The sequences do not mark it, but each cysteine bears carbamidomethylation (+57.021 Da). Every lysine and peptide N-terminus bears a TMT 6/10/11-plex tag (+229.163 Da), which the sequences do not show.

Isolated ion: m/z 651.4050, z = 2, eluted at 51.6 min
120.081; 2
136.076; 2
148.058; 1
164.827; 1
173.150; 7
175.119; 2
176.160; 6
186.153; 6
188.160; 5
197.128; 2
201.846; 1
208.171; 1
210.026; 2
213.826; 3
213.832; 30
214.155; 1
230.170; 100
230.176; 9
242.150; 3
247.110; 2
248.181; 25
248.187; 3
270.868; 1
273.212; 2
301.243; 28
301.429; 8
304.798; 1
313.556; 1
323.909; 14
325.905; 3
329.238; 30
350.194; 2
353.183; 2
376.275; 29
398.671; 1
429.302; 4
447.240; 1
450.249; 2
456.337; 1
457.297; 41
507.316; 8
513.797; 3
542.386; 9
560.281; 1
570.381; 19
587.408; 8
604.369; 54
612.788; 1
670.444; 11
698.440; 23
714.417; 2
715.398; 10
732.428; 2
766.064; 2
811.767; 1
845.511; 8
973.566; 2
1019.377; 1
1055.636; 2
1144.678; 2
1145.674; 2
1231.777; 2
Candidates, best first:
* VQLQPMK | high
Molecular formula: C53[13C]8H106N12[15N]2O14S; Theoretical neutral mass: 1300.7943 Da; Error: +0.9 ppm; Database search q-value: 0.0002; Protein: Serine/threonine-protein kinase PAK 6 (Pak6, Q3ULB5); Taxon: Mus musculus; Residues whose order the peaks leave open: none
Peaks accounted for:
230.170 → tag ion
604.369 → y3
457.297 → b2
329.238 → b1
376.275 → y1
301.243 → a1
698.440 → b4
570.381 → b3
670.444 → a4
715.398 → y4-17
542.386 → a3
845.511 → y5
507.316 → y2
429.302 → a2
242.150 → internal QL
714.417 → y4-18
732.428 → y4
973.566 → y6
214.155 → internal QL-28

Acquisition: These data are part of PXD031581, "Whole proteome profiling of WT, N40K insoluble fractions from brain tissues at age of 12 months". Species of origin: Mus musculus. The sample: run type: fraction series; material: hippocampus; time: 12 months of age; extract: RIPA-insoluble fraction (8 M urea, 2% SDS); tmt mix: wild type and N40K transgenic; fraction: 25. The digesting enzyme was trypsin. Instrument: Q Exactive HF; fragmentation: HCD.